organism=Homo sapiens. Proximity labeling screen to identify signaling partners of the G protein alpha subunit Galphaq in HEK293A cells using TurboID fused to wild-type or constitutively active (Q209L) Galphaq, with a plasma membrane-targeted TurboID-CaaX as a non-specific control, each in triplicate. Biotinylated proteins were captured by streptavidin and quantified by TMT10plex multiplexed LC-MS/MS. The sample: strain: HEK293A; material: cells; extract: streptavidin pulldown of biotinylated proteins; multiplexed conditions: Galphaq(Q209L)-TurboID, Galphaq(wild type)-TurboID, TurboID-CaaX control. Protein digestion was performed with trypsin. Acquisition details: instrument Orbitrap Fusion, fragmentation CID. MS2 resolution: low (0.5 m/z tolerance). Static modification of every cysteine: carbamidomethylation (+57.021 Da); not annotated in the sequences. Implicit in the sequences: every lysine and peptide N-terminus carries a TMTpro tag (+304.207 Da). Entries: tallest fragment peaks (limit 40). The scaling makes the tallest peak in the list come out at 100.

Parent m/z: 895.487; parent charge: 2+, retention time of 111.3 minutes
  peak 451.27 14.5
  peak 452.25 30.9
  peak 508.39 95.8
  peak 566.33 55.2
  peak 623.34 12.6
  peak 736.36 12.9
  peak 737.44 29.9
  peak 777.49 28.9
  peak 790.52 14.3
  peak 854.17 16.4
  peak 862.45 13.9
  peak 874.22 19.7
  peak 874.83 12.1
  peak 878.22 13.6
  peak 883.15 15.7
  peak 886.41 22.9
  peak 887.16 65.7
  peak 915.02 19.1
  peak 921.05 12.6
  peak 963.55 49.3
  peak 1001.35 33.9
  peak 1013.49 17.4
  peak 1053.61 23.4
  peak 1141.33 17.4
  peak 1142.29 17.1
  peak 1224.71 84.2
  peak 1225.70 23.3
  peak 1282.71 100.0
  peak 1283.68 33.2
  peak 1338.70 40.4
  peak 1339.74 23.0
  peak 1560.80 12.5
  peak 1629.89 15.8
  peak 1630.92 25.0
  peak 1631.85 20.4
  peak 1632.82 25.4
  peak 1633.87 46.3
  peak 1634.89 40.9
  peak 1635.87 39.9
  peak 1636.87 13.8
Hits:
- FNPNLYNDGK (prob. 99%)
Chemical formula: C69[13C]14H126N16[15N]4O23
Monoisotopic mass: 1788.9656 Da
Bond coverage: 7 of 9
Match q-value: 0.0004
Protein: Dual E2 ubiquitin-conjugating enzyme/E3 ubiquitin-protein ligase BIRC6 (BIRC6, Q9NR09)
Position in protein: 4655-4664
Protein's organism: Homo sapiens
Measured neutral mass: 1788.959 Da
Explained peaks: 451.27 y1; 452.25 b1; 508.39 y2; 566.33 b2; 623.34 y3; 737.44 y4; 777.49 b4; 886.41 p-H2O++; 1013.49 y6; 1053.61 b6; 1224.71 y8; 1225.70 y8 isotope; 1282.71 b8; 1283.68 b8 isotope; 1338.70 y9; 1339.74 b9